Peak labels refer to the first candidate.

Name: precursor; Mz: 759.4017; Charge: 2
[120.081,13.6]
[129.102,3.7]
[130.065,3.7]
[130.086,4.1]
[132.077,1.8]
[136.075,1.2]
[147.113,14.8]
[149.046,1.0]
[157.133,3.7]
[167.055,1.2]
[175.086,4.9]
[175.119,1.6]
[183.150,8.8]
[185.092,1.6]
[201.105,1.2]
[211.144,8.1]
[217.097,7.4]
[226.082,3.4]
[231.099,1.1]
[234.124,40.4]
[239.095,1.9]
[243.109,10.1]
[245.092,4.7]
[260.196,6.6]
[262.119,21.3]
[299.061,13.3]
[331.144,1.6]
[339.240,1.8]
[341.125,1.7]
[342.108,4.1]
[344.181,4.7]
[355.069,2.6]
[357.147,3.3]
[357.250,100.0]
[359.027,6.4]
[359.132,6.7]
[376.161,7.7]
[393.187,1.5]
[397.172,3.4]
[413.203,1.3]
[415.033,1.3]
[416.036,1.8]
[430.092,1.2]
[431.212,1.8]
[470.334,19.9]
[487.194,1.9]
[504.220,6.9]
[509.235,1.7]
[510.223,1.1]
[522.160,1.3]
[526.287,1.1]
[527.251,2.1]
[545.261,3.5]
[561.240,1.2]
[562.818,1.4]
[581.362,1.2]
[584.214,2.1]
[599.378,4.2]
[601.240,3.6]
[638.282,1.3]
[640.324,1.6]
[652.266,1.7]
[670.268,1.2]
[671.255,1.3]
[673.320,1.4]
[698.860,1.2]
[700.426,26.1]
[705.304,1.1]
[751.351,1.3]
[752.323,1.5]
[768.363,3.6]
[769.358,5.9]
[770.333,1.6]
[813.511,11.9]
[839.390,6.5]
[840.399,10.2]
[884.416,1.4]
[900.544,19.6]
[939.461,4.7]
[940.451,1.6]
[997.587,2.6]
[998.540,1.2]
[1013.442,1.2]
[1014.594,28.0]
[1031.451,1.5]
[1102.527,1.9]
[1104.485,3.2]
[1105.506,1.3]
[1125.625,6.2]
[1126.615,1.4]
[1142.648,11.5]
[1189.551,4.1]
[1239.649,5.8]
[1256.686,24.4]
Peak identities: y1 at 147.113; y2 at 260.196; y3 at 357.250; y4 at 470.334; y5 at 599.378; y6 at 700.426; y7 at 813.511; y8 at 900.544; y9 at 1014.594; y10 at 1142.648; y11 at 1256.686; b2 at 262.119; b3 at 376.161; b4 at 504.220; b6 at 705.304; y1-H2O at 129.102; y1-NH3 at 130.086; y3-H2O at 339.240; y5-H2O at 581.362; y10-NH3 at 1125.625; y10-H2O^2 at 562.818; y11-NH3 at 1239.649; b2-NH3 at 245.092; b3-NH3 at 359.132; b4-NH3 at 487.194; b5-NH3 at 601.240; b9-NH3 at 1031.451; a2 at 234.124; IP-CO internal at 183.150; IP internal at 211.144; TE internal at 231.099; NQ internal at 243.109; ITE internal at 344.181; SITE internal at 431.212; immonium F at 120.081
Possible identities:
1) NFNQNSITEIPLK, almost certain
Mods: none
Elemental formula: C67H108N18O22
Calculated monoisotopic mass: 1516.7886 Da
Precursor error: +0.2 ppm
Backbone bonds with an ion: 11 of 12
Protein match: Flocculation protein FLO11 (LOC113504399, A0A7E5WQ43)
Protein positions: 816-828
Organism: Trichoplusia ni
Residues whose order the peaks leave open: N1-F2

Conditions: Species listed for the study: Spodoptera frugiperda and Trichoplusia ni. Sample conditions: strain: High Five; material: cells; extract: tryptic peptides, high pH reversed-phase prefractionated; method: MaxQuant Andromeda peak list, HCD FTMS. Proteins were subjected to digestion with trypsin. The software merged each recognised isotope cluster into one peak at charge 1.